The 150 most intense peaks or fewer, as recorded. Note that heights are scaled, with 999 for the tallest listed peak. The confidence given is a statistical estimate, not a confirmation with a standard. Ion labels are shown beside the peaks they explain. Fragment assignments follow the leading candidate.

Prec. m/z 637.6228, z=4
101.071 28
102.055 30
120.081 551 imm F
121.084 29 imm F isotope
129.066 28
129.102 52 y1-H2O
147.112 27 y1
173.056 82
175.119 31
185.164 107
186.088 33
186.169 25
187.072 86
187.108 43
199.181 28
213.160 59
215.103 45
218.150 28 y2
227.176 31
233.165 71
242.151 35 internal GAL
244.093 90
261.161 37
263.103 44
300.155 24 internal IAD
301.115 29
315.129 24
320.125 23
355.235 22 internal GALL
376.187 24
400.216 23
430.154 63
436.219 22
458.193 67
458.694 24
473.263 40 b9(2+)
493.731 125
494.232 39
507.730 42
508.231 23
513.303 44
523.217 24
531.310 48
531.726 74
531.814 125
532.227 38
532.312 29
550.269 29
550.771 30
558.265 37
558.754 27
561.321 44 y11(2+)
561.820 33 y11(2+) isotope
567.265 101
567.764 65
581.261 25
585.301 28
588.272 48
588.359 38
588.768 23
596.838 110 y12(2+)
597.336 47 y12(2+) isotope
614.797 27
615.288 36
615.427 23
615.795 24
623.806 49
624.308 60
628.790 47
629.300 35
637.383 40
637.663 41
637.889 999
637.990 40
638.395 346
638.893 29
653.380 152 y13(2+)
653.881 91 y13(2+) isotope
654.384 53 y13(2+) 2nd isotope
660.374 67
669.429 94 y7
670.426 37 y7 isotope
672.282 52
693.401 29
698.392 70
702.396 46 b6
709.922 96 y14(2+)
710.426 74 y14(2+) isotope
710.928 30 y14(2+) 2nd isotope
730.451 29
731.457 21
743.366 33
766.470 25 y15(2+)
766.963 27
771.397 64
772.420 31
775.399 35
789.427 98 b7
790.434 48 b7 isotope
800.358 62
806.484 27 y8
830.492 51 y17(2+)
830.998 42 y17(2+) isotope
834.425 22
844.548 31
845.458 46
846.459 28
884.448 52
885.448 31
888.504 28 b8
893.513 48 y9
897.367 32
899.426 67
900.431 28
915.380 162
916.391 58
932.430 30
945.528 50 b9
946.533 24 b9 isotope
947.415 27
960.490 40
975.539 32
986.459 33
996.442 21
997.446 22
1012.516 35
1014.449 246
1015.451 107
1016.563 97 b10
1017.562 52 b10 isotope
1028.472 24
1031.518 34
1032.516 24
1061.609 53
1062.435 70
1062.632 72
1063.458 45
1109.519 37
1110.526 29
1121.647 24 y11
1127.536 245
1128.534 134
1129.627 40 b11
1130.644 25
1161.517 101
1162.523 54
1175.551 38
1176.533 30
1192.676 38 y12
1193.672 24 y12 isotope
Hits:
  FRVIADSVGALLLADISHPAGLIAK | 99%
Chemical formula: C117H195N31O32
Error: +1.4 ppm
Share of listed intensity explained: 27%
Backbone bonds with an ion: 14 of 24
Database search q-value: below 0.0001
Protein: Serine hydroxymethyltransferase (glyA, F0R9X8)
Residues: 179-203
Protein's organism: Cellulophaga lytica
Order not fixed by the main ion series: F1-D6, D15-I16, P19-I23

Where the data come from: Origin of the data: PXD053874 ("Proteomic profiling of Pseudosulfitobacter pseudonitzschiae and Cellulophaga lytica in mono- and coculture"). The study covers Cellulophaga lytica and Pseudosulfitobacter pseudonitzschiae. The digest was prepared with trypsin. Acquisition details: instrument Orbitrap Exploris 480, fragmentation HCD.